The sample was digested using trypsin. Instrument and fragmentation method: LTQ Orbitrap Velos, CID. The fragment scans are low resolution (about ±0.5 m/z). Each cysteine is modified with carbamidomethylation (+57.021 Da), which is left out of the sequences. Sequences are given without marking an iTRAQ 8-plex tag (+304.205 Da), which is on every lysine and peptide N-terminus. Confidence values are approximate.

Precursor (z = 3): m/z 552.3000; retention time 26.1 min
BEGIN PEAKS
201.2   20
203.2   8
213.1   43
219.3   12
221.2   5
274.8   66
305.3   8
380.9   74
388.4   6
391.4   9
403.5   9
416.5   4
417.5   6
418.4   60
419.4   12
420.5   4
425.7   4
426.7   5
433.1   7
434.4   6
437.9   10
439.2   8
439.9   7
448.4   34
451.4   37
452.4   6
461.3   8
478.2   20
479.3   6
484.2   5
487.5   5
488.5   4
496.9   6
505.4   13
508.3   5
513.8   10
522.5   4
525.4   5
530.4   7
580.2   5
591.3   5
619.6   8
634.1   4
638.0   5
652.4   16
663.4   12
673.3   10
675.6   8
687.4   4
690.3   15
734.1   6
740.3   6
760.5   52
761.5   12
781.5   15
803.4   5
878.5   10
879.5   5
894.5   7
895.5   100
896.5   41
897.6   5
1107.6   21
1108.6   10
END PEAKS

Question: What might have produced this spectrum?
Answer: LSM(+15.99)ENPDPK
Confidence: near certain, 99%
Competing matches: none in contention

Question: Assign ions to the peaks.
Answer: 274.8 y2(2+); 380.9 y4(2+); 391.4 b4(2+); 418.4 b1; 419.4 b1 M+1; 434.4 y1-NH3; 437.9 y5(2+); 448.4 b5(2+); 451.4 y1; 452.4 y1 M+1; 496.9 b6(2+); 505.4 b2; 530.4 y2-H2O; 619.6 y8(2+); 652.4 b3; 663.4 y3; 760.5 y4; 761.5 y4 M+1; 781.5 b4; 878.5 b5-NH3; 879.5 b5-NH3 M+1; 895.5 b5; 896.5 b5 M+1; 1107.6 b7; 1108.6 b7 M+1

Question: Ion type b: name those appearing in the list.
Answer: b1, b2, b3, b4, b5, b6 and b7.

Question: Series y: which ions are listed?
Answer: y1, y2, y3, y4, y5 and y8.

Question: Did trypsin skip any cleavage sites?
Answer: None present.

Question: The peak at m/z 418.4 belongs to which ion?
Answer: What appears at m/z 418.4 is b1, namely the first residue (L), charge 1+.